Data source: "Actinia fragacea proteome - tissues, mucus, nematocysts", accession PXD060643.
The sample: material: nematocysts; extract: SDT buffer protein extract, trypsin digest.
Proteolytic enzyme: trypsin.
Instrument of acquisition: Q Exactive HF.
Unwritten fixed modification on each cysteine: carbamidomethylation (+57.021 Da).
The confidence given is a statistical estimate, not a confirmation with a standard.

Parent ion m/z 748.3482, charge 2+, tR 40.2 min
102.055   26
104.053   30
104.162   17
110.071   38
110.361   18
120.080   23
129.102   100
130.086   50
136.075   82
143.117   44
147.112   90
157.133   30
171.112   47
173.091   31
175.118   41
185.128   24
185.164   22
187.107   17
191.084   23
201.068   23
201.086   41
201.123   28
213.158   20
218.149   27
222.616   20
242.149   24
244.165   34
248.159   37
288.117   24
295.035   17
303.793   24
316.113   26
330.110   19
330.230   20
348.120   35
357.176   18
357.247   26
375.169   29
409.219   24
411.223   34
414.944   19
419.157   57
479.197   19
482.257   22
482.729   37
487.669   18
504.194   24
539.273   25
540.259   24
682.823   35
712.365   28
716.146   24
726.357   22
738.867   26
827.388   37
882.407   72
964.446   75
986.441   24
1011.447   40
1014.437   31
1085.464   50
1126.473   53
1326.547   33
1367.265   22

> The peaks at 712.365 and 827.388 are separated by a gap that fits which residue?
Gap 115.023: aspartate (D), residue mass 115.027.

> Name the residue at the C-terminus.
The residue is lysine (K).

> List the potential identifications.
MSEAIHDMVAYTK 0.99

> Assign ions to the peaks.
y1-H2O 129.102, y1 147.112, imm Y 136.075, y8 964.446, b4 419.157, y1-NH3 130.086, b10 1085.464, internal VA 171.112, internal VA-CO 143.117, internal EA 201.086, imm H 110.071, y7 827.388, y8²⁺ 482.729, y2 248.159, y12²⁺ 682.823, b3 348.120, y3 411.223, internal EA-CO 173.091, b9 1014.437, internal AI-CO 157.133, imm M 104.053, y6 712.365, imm E 102.055, y9²⁺ 539.273, internal AI 185.128, internal SEA 288.117, a9 986.441, a2 191.084, b2-H2O 201.068, y4 482.257, b3-H2O 330.110

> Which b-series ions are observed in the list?
b3, b4, b9 and b10.

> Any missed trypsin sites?
No.

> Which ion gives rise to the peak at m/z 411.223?
The signal at m/z 411.223 corresponds to y3, namely the last 3 residues (YTK), charge 1+.

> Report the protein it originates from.
Deoxynucleoside triphosphate triphosphohydrolase SAMHD1-like isoform X1 (LOC116297828, A0A6P8IB57, Actinia tenebrosa), residues 299 to 311.